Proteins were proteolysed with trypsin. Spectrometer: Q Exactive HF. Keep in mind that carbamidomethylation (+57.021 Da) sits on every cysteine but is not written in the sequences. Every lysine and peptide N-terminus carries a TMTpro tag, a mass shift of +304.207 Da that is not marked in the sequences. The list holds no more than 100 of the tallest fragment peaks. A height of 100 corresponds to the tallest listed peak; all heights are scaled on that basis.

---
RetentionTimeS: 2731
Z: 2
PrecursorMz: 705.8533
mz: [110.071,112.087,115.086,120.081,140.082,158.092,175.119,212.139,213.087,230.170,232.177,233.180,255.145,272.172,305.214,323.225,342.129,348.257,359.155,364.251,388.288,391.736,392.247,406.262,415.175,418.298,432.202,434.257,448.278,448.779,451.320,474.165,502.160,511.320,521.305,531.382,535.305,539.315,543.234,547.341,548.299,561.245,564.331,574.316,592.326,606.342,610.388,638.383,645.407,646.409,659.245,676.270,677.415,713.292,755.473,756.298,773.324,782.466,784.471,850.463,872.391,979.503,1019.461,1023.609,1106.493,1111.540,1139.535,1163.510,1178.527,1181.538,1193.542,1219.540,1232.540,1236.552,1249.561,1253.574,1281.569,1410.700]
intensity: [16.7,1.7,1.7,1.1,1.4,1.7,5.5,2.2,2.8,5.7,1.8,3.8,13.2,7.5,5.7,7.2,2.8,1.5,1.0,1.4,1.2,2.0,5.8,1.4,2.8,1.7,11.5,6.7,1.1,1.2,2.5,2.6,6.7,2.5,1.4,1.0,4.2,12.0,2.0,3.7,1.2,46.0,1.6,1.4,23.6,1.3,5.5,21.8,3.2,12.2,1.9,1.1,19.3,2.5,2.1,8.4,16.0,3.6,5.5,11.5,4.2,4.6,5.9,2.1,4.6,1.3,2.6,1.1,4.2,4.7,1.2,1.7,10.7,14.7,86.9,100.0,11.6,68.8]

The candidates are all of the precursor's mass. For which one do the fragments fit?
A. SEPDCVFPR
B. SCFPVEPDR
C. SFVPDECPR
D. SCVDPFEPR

C
Totals of matched b and y ions: 5 for A, 3 for B, 14 for C and 5 for D.

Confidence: confident, 99%
Ions assigned:
y(1): 175.119
y(2): 272.172
y(3): 432.202
y(4): 561.245
y(5): 676.270
y(6): 773.324
y(7): 872.391
y(8): 1019.461
b(1): 392.247
b(2): 539.315
b(3): 638.383
b(5): 850.463
b(6): 979.503
b(7): 1139.535
y(1)-NH3: 158.092
y(2)-NH3: 255.145
y(3)-NH3: 415.175
y(4)-H2O: 543.234
y(5)-NH3: 659.245
y(6)-NH3: 756.298
b(2)-H2O: 521.305
a(1): 364.251
a(2): 511.320
a(3): 610.388
a(7): 1111.540
p: 1410.700
int. PDE: 342.129
int. PDEC: 502.160
R-NH3 immonium: 112.087
F immonium: 120.081
cleaved tag: 305.214